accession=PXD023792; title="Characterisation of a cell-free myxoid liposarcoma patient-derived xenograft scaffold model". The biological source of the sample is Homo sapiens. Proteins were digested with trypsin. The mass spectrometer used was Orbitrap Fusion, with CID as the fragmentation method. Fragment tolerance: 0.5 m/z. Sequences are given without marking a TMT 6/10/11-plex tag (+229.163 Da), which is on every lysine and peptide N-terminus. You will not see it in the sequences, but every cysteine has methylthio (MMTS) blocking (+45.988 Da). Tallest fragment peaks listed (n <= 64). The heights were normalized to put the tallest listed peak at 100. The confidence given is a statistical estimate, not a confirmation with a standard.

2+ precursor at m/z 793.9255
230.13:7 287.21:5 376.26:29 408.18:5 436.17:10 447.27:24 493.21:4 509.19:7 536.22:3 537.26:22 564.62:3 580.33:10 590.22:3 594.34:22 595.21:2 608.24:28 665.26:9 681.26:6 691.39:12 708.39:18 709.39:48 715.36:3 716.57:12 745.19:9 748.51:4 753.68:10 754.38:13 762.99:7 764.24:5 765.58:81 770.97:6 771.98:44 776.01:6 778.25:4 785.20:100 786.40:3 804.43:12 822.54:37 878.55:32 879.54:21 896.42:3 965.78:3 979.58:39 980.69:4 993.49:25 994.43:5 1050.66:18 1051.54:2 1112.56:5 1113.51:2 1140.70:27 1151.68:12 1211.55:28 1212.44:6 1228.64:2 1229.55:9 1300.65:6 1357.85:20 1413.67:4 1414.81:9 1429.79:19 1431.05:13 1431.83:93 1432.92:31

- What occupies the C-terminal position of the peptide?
  K (lysine).

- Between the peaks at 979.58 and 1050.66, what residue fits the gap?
  It works out to 71.08, which fits alanine (A) (residue mass 71.04).

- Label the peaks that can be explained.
  m/z 785.20: precursor-H2O(2+)
m/z 765.58: y5
m/z 709.39: b5
m/z 979.58: y7
m/z 822.54: b6
m/z 878.55: y6
m/z 376.26: y1
m/z 608.24: b4
m/z 1211.55: b10
m/z 1140.70: b9
m/z 993.49: b8
m/z 447.27: y2
m/z 594.34: y3
m/z 537.26: b3
m/z 1050.66: y8
m/z 708.39: y4
m/z 1151.68: y9
m/z 691.39: y4-NH3 or b5-H2O
m/z 804.43: b6-H2O
m/z 436.17: b2
m/z 580.33: a4
m/z 509.19: a3
m/z 1300.65: y10
m/z 1212.44: b10 13C
m/z 681.26: a5
m/z 408.18: a2
m/z 287.21: b1
m/z 1112.56: a9
m/z 994.43: b8 13C
m/z 748.51: y5-NH3
m/z 980.69: y7 13C
m/z 590.22: b4-H2O
m/z 595.21: y3 13C
m/z 1051.54: y8 13C

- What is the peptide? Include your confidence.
  GCTATLGNFAK
Certainty: firm